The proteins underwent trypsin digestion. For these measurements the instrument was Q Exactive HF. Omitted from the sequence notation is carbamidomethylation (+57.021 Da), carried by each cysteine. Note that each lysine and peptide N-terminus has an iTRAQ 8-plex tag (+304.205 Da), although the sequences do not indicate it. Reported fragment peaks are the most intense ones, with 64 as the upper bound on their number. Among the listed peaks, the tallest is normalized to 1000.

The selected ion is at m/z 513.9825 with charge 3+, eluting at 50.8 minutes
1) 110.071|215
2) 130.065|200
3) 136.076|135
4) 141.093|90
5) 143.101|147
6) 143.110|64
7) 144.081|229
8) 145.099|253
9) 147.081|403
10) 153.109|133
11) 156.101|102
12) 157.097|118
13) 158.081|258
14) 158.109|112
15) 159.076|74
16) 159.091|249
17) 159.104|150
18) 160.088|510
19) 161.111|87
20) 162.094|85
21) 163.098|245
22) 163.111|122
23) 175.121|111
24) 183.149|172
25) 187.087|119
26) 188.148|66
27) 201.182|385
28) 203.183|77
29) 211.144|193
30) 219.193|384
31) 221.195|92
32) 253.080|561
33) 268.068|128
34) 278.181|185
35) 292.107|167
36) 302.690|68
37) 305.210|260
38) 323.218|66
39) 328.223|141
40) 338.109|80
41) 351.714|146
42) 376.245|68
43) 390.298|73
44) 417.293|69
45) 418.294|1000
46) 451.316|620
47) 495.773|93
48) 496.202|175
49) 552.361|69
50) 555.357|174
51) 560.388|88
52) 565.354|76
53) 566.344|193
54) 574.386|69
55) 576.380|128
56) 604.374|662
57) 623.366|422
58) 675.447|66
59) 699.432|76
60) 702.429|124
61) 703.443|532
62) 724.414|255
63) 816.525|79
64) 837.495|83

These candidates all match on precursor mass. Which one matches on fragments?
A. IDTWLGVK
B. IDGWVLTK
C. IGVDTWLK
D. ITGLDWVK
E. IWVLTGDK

Option E, IWVLTGDK. Matched b and y ions: 2 for A, 3 for B, 3 for C, 2 for D and 9 for E.

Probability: 99%
Fragment ions: y1 at 451.316; y2 at 566.344; y3 at 623.366; y4 at 724.414; y5 at 837.495; b1 at 418.294; b2 at 604.374; b3 at 703.443; b4 at 816.525; a1 at 390.298; a2 at 576.380; a3 at 675.447; imm. W at 159.091; cleaved tag at 305.210